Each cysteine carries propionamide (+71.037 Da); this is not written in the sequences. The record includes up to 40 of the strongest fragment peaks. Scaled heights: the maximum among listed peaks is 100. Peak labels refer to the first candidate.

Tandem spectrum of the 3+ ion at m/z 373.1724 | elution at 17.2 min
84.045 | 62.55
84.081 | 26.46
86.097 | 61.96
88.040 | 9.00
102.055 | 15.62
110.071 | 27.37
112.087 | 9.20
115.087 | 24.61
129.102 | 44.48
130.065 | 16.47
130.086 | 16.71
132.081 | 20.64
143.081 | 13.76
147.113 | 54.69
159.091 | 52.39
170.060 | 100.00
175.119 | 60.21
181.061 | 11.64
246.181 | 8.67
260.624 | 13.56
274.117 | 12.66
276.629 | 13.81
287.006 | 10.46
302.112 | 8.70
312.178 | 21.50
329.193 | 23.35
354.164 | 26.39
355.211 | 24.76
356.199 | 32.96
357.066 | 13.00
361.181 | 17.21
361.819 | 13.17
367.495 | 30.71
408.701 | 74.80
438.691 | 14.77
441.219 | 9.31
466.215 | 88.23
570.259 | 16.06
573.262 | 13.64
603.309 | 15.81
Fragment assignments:
- 175.119: y1
- 361.181: y3
- 573.262: y5
- 408.701: y7²⁺
- 466.215: y8²⁺
- 302.112: b2
- 274.117: a2
- 367.495: p-NH3³⁺
- 84.045: immonium E-H2O
- 88.040: immonium D
- 102.055: immonium E
- 112.087: immonium R-NH3
- 159.091: immonium W
Candidates, best first:
#1 WDSRPDGER: 0.99
Molecular formula: C46H68N16O17; Precursor mass error: +0.5 ppm; Cleavages seen: 5 of 8; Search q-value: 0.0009; Protein match: Tubulin tyrosine ligase like 12 (TTLL12, Q08E58); Position in protein: 600-608; Measured neutral mass: 1116.495 Da; Residues the ladder does not order: S3-R4, P5-D6, G7-E8

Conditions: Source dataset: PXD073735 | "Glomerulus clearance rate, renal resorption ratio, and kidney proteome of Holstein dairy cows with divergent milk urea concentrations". The specimen is from Bos taurus. Protease for the digest: trypsin. MS used: Q Exactive HF.